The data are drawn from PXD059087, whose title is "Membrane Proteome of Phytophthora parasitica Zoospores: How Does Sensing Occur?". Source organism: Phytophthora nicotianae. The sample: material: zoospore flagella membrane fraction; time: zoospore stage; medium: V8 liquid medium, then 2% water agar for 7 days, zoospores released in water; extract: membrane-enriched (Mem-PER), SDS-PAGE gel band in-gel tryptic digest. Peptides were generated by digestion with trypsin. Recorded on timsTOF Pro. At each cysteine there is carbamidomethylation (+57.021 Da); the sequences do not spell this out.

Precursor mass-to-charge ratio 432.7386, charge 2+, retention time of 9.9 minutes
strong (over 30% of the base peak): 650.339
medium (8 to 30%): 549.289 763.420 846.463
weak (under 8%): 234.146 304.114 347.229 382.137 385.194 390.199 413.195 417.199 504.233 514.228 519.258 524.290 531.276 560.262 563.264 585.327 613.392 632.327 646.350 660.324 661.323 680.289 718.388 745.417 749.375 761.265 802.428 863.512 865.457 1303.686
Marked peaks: 234.146 [y2 +SK], 347.229 [y3 +I], 549.289 [y5 +SD], 650.339 [y6 +T], 763.420 [y7 +L], 531.276 [y5-H2O], 632.327 [y6-H2O], 745.417 [y7-H2O], 304.114 [internal TSD], 417.199 [internal LTSD]
Peptide call: TLTSDISK
Reliability: very high
Calculated monoisotopic mass: 863.4600 Da
Mass error: +3.0 ppm
Observed mass: 863.463 Da
Residues the ladder does not order: S4-D5, S7-K8